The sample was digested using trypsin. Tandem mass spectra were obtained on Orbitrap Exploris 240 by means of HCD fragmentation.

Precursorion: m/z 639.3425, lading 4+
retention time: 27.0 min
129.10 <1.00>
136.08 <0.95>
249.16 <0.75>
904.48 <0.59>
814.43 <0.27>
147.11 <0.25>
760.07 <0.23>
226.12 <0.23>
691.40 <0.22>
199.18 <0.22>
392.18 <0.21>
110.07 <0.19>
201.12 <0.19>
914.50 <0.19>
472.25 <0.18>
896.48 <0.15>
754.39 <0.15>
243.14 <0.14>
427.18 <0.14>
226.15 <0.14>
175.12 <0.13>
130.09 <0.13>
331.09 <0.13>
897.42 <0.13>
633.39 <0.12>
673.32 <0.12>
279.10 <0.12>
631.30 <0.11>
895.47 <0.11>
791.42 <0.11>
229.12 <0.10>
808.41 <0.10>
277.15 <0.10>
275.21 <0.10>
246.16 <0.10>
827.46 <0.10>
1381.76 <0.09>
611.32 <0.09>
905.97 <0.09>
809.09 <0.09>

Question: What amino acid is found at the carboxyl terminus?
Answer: K = lysine.

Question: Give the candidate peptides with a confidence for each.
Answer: {"IYDLNKPEAEPKEISGHTSGIKK": "almost certain"}

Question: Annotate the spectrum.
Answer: 129.10 is y1-H2O | 136.08 is imm Y | 249.16 is a2 | 904.48 is y17^2 | 814.43 is y22^3 | 147.11 is y1 | 760.07 is y21^3 | 691.40 is y13^2 | 392.18 is b3 | 110.07 is imm H | 201.12 is internal IS | 914.50 is y9 | 243.14 is internal NK | 427.18 is internal PEAE | 226.15 is internal KP | 130.09 is y1-NH3 | 633.39 is y6 | 279.10 is internal YD | 895.47 is y17-H2O^2 | 791.42 is y15^2 | 229.12 is internal DL | 277.15 is b2 | 275.21 is y2 | 827.46 is y8 | 1381.76 is y13

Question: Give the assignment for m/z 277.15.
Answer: The ion b2 accounts for m/z 277.15: the first 2 residues (IY), charge 1+.

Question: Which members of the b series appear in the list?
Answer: b2 and b3.